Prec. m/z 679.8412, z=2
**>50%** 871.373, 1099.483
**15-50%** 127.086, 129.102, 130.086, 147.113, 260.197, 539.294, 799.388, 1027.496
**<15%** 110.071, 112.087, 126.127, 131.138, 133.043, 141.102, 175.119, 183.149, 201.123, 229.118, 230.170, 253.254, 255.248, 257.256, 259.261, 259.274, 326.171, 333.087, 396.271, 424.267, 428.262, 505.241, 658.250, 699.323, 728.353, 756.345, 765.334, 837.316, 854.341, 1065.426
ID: [+57.0215]-RPLDC[+57.0215]GDIDIK
Conf.: moderate, 65%
Lower-ranked matches: anything else (very low, 35%)
Ion assignments: y1 (147.11) | y2 (260.20) | b3 (424.27) | b4 (539.29) | b5 (699.32) | b6 (756.35) | b7 (871.37) | b9 (1099.48) | y1-H2O (129.10) | y1-NH3 (130.09) | b7-NH3 (854.34) | a3 (396.27) | a6 (728.35) | LD-CO internal (201.12) | LD internal (229.12) | PLD internal (326.17) | DC[+57.0215]G internal (333.09) | PLDC[+57.0215]GD internal (658.25) | imm. R-NH3 (112.09) | imm. C(cam) (133.04)

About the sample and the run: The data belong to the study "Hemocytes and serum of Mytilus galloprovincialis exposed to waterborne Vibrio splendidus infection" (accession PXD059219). Material from Mytilus galloprovincialis was analysed. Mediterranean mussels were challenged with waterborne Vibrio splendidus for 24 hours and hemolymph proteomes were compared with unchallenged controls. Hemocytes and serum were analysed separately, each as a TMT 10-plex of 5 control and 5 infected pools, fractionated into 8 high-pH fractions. Recorded for this sample: run type: fraction series; material: hemocytes; tmt mix: 5 control and 5 Vibrio splendidus infected pools; fraction: high pH fraction 1. Digestion was done with trypsin. The mass spectrometer used for acquisition was LTQ Orbitrap Elite.